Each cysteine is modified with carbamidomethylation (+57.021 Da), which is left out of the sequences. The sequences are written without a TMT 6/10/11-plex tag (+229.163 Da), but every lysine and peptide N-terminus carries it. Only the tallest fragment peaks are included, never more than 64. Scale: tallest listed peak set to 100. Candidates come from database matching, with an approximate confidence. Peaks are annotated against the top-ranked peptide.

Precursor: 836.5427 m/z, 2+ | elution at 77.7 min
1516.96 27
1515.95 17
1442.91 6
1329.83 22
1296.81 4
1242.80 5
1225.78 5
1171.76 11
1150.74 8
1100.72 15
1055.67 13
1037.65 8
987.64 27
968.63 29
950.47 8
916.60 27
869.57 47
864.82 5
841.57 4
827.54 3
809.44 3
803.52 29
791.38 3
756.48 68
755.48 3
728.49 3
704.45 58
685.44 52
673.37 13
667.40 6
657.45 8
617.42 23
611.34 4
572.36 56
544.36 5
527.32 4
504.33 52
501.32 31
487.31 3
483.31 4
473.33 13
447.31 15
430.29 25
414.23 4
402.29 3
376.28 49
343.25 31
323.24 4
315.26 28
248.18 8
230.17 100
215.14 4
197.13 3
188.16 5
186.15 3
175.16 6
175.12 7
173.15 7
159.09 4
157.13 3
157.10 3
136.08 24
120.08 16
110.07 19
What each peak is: intact tag 230.17, b6 756.48, y5 704.45, b4 572.36, b5 685.44, y3 504.33, y1 376.28, b7 869.57, b3 501.32, b1 343.25, b8 968.63, y6 803.52, a1 315.26, y8 987.64, y7 916.60, b2 430.29, y4 617.42, y12 1329.83, y9 1100.72, y2 447.31, b9 1055.67, a3 473.33, y10 1171.76, b9-H2O 1037.65, a5 657.45, b10-H2O 1150.74, a4 544.36, y11 1242.80, b11 1225.78, a7 841.57, b3-H2O 483.31, b12 1296.81, y3-NH3 487.31, parent-H2O++ 827.54, a6 728.49, a2 402.29
Putative peptide: ISAALALVSLGAK [80%]; else ISAALAIVSLGAK [20%]
Measured neutral mass: 1671.071 Da

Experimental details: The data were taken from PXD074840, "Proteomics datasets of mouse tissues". organism=Mus musculus. Recorded for this sample: strain: C57BL/6N; sex: male and female mixed in TMT set. The peptides result from digestion with trypsin. Instrument: Orbitrap Exploris 240, HCD.